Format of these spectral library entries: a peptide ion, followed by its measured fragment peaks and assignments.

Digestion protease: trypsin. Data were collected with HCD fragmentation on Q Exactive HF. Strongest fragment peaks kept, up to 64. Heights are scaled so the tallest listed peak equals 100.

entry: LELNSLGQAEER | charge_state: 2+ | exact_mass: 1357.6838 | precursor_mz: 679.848
102.0550 6 = E immonium
110.0715 3
120.0806 9
129.1020 3
136.0751 11
147.1127 3
157.1332 22
158.0920 2 = y_1-NH3
173.1286 5 = internal SL-CO
175.1187 28 = y_1
183.1124 10 = internal SL-H2O
185.1277 20
187.1070 4
189.0865 3
197.1277 3
200.1020 3 = internal QA
201.1228 6 = internal SL
202.0811 3 = internal NS
211.1071 5
215.1386 61 = a_2
225.1222 3 = b_2-H2O
228.1332 14 = internal LN
243.1334 98 = b_2
256.1656 13
297.1560 8 = internal LNS-H2O
304.1606 16 = y_2
315.1671 12 = internal LNS
334.1377 2
338.1809 36
339.1659 3
343.2332 6
356.2188 6 = b_3
408.1868 3
425.2365 6
426.1962 3
433.2023 7 = y_3
504.2410 20 = y_4
512.2700 3
539.2794 3 = b_5-H2O
557.2923 3 = b_5
632.2986 12 = y_5
670.3508 15
670.8416 6 = parent-H2O²⁺
671.3250 3
672.2956 3 = y_6-NH3
689.3185 100 = y_6
745.3331 5
801.3757 6
802.4007 45 = y_7
858.4165 7
871.4189 3 = y_8-H2O
889.4361 47 = y_8
901.4430 3
929.4490 3
986.4602 8 = y_9-NH3
987.4672 12
988.4677 14
1003.4780 48 = y_9
1099.5319 8 = y_10-NH3
1101.5537 6
1116.5593 34 = y_10
1145.5255 5
1172.6038 6
1245.5986 3 = y_11
//
Estimated confidence: 99%

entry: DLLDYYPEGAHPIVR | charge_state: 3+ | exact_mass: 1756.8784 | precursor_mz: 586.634
102.0557 7 = E immonium
110.0716 8 = H immonium
120.0812 29
129.0663 2 = internal GA
129.1022 8
131.1180 6
133.0432 6
136.0759 52 = Y immonium
141.1022 3
147.1131 6
159.0917 2
166.0865 10
175.1195 11 = y_1
183.1128 9
183.1492 3
187.1081 3
188.0703 2
191.1186 2
197.1292 6
199.1077 7 = internal PE-CO
200.1390 10
201.1046 3
201.1237 100 = a_2
215.1397 11
218.0601 15
218.1500 3
225.1233 6
227.1029 6 = internal PE
228.1343 6
229.1188 42 = b_2
242.1502 8
243.1337 7
251.1026 13 = internal DY-CO
279.0992 11 = internal DY
283.2020 3
299.1401 11
311.1978 2 = y_5²⁺
326.1157 3
342.2016 3 = b_3
355.1621 3 = internal PEGA
375.2262 7 = y_7²⁺
392.1795 10 = internal LDY
403.2290 3
430.7377 3 = y_8-H2O²⁺
440.2438 6
442.1629 3 = internal DYY
457.2270 2 = b_4
484.3253 25 = y_4
488.2735 68 = y_9²⁺
492.2217 7 = internal PEGAH
569.8041 13 = y_10²⁺
570.3159 10
574.3183 3
588.3053 2
621.3824 6 = y_5
676.2891 3
686.3488 6
687.4032 3
749.4437 16 = y_7
750.4379 8
878.4828 10 = y_8
930.5236 14
931.5089 6
975.5407 49 = y_9
//
Estimated confidence: 99%

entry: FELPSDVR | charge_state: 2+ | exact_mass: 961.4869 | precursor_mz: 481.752
101.0710 3
102.0553 13 = E immonium
104.0534 5
110.0715 17
120.0809 100 = F immonium
129.1024 24
130.0647 3
130.0864 4
136.0757 42
143.0696 5
146.0634 3
147.1123 16
157.1333 4
158.0921 3 = y_1-NH3
159.0775 3
159.0914 12
175.1187 30 = y_1
179.1064 12
183.1136 6
183.1478 4
186.0916 4
187.1433 22
195.0890 4
197.1283 5
199.1803 30
201.1235 15
215.1389 6
229.1179 13
249.1228 81 = a_2
258.1429 3
274.1870 70 = y_2
277.1183 70 = b_2
287.1541 24 = y_5²⁺
300.1202 5 = internal PSD
342.2006 4
343.1894 25
361.1995 27
371.1842 32
389.1950 69
394.1820 4
399.1808 14
407.2033 6
417.1899 38
435.2003 11
476.2448 4 = y_4
533.2825 4
573.2977 70 = y_5
618.3220 4
649.3057 4
686.3790 34 = y_6
733.3467 20
750.4161 6
815.4189 5 = y_7
847.4366 5
850.3906 5
//
Estimated confidence: 99%

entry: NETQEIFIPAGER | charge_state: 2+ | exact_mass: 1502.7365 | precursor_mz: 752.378
102.0553 3 = E immonium
119.0815 3
120.0816 3 = F immonium
129.1026 9
136.0759 5
173.1284 6
175.1193 11 = y_1
199.0711 5
201.1241 5
215.1397 4
216.0986 24 = a_2
222.8165 3
226.0821 14 = b_2-H2O
230.1132 18 = internal TQ
244.0924 28 = b_2
258.1082 3 = internal QE
327.1309 10 = b_3-H2O
341.1480 3 = internal ETQ-H2O
344.1565 4 = y_3-NH3
345.1408 3 = b_3
359.1562 10 = internal ETQ
445.2128 3
529.1943 5
529.2735 100 = y_5
567.2039 5
585.2177 4 = b_5-NH3
602.2419 16 = b_5
642.3574 27 = y_6
715.3298 4 = b_6
789.4249 73 = y_7
791.4128 4
862.4111 4
902.5125 39 = y_8
1031.5475 30 = y_9
1058.5468 5
1159.6034 15 = y_10
1260.6571 11 = y_11
//
Estimated confidence: 99%